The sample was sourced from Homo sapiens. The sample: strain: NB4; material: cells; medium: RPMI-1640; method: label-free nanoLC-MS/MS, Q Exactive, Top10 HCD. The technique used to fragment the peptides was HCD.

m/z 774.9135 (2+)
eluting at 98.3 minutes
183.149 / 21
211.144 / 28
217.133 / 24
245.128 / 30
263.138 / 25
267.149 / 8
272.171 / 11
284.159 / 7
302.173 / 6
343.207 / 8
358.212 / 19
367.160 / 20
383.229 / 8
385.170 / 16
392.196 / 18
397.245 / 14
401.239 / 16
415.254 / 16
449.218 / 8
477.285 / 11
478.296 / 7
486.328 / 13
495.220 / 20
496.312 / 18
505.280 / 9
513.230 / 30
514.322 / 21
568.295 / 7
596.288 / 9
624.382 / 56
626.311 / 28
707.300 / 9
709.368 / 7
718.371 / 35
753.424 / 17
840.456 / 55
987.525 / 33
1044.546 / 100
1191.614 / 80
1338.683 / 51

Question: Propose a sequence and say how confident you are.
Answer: LPFFGFSEPLAAPR
P(correct): 0.99

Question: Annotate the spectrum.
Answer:
- y10, 1044.546
- y11, 1191.614
- y6, 624.382
- y8, 840.456
- y12, 1338.683
- y13(2+), 718.371
- y9, 987.525
- PF internal, 245.128
- b2, 211.144
- PF-28 internal, 217.133
- a2, 183.149
- b3, 358.212
- PFF internal, 392.196
- y7, 753.424
- y2, 272.171
- a4, 477.285
- PFFGF internal, 596.288
- b4, 505.280
- PFFG internal, 449.218
- y3, 343.207
- b6, 709.368

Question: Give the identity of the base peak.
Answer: Identity of m/z 1044.546: y10 - the last 10 residues (GFSEPLAAPR), charge 1+.

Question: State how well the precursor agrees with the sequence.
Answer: Error in ppm: -0.8 (calculated m/z 774.9141).